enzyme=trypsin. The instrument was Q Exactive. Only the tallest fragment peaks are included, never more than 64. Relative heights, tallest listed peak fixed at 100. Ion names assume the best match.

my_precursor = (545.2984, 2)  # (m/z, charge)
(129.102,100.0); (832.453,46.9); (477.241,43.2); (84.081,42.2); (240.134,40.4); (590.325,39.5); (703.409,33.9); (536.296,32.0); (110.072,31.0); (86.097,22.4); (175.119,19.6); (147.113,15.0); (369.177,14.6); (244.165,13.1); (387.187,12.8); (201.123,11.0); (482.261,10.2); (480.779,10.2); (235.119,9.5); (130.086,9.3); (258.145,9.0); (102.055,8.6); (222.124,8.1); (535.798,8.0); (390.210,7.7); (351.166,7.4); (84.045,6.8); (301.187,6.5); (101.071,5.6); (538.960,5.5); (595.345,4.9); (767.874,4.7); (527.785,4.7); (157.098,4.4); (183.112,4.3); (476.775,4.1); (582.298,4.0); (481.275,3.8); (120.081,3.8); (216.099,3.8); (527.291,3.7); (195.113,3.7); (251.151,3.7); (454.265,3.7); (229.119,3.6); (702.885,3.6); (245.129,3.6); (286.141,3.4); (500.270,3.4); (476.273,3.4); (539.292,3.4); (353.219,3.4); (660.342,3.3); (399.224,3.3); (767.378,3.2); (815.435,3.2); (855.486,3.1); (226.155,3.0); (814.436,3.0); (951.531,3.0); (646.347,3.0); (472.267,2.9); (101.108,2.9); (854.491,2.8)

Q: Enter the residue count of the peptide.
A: 9 residues long.

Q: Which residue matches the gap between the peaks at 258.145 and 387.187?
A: The step is 129.042; glutamate (E) has residue mass 129.043 and matches it.

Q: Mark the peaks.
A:
ion	m/z
Imm-E-H2O	84.045
Imm-K-NH3	84.081
Imm-L/I	86.097
Imm-Q	101.071
Imm-K	101.108
a(1)	102.055
y(1)	175.119
internal-LS-H2O	183.112
internal-LS	201.123
internal-SQ	216.099
b(2)-H2O	240.134
b(2)	258.145
b(3)-H2O	369.177
b(3)	387.187
y(3)	390.210
y(8)-NH3++	472.267
y(4)	477.241
y(8)++	480.779
b(4)-H2O	482.261
b(4)	500.270
p-H2O++	536.296
y(5)	590.325
b(5)-H2O	595.345
y(6)	703.409
y(7)-H2O	814.436
y(7)	832.453

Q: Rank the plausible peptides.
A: EKELLSSQR - 99%

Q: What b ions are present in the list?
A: b2, b3 and b4.

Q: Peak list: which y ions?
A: y1, y3, y4, y5, y6, y7 and y8.

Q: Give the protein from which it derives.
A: SH3 and PX domain-containing protein 2B (SH3PXD2B, A1X283, Homo sapiens), residues 313 to 321.